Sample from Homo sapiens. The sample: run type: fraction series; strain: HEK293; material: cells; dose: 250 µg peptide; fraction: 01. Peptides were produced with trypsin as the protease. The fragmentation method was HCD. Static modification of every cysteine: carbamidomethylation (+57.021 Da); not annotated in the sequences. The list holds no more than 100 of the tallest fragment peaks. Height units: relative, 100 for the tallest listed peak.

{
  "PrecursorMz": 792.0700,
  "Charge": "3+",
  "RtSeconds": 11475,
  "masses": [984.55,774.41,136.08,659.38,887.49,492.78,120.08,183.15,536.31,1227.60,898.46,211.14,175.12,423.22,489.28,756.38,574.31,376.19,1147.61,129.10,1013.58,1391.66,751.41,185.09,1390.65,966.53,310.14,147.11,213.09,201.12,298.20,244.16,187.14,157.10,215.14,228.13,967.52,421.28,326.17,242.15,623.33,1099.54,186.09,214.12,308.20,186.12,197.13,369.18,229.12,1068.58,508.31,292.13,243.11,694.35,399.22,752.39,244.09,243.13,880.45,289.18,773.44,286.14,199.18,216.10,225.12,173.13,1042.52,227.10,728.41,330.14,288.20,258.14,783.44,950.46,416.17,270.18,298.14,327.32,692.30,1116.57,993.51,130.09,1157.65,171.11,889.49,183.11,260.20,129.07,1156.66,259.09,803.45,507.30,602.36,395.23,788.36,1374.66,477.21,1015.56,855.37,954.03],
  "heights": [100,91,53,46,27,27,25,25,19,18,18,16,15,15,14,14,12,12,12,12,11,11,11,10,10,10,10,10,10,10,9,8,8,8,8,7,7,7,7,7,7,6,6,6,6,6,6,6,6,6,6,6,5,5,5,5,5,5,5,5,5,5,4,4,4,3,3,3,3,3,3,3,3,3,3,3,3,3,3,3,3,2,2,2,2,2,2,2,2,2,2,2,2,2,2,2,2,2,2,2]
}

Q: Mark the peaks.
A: 175.12: y1 +R | 376.19: y4 +GGS | 489.28: y5 +L | 602.36: y6 +I | 659.38: y7 +G | 774.41: y8 +N(deam) | 887.49: y9 +L | 984.55: y10 +P | 492.78: y10++ | 1147.61: y11 +Y | 574.31: y11++ | 213.09: b2 +DP | 310.14: b3 +P | 423.22: b4 +L | 536.31: b5 +L | 623.33: b6 +S | 898.46: b8 +QF | 1042.52: b10 +SG | 1099.54: b11 +G | 1227.60: b12 +Q | 1390.65: b13 +Y | 966.53: y10-H2O | 967.52: y10-NH3 | 292.13: b3-H2O | 880.45: b8-H2O | 185.09: a2 | 395.23: a4 | 171.11: internal-GI | 173.13: internal-LS-CO | 183.11: internal-LS-H2O | 183.15: internal-PL-CO | 186.09: internal-GQ | 201.12: internal-LS | 211.14: internal-PL | 216.10: internal-SQ | 228.13: internal-LGG | 229.12: internal-LN(deam) | 243.11: internal-GGQ | 286.14: internal-LN(deam)G | 308.20: internal-PPL | 326.17: internal-PLN(deam) | 330.14: internal-SGGQ | 399.22: internal-LN(deam)GI | 421.28: internal-PPLL | 120.08: immonium F | 136.08: immonium Y | 1391.66: b13 isotope

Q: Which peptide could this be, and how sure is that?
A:
- DPPLLSQFSGGQYPLN(deam)GILGGSR, probability 99%

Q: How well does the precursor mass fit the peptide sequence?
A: We calculate m/z 792.0728, so the error is -3.5 ppm.

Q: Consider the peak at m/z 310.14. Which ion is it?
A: m/z 310.14 = b3; the first 3 residues (DPP), charge 1+.